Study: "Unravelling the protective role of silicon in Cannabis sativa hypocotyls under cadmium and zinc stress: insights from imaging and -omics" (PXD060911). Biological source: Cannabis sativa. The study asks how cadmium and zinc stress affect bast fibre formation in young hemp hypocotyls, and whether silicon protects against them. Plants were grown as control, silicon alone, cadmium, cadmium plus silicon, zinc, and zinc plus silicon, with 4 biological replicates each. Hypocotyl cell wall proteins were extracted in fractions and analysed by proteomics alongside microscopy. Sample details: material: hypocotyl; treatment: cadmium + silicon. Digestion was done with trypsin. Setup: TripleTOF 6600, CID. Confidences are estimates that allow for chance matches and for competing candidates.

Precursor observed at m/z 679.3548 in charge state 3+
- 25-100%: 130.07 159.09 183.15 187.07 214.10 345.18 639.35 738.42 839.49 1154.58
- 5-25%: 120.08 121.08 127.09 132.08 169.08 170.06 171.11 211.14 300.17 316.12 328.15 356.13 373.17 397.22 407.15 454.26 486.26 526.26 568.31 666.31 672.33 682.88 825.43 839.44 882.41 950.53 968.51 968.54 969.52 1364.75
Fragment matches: {"568.31": "y5", "639.35": "y6 +A", "738.42": "y7 +V", "839.49": "y8 +T", "968.51": "y9 +E", "1154.58": "y10 +W", "1364.75": "y12 +PL", "682.88": "y12(2+)", "373.17": "b2 +WW", "672.33": "b5 +LGE", "171.11": "internal LG", "211.14": "internal PL", "300.17": "internal WL", "397.22": "internal PLW", "159.09": "immonium W", "969.52": "y9 M+1"}
Suggested sequence: WWLGEPLWETVANHGLK, near certain
Molecular formula: C98H138N24O24
Precursor mass error: +5.4 ppm
Intensity explained: 50%
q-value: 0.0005
Order not shown by the fragments: L3-E5, P6-L7, N13-K17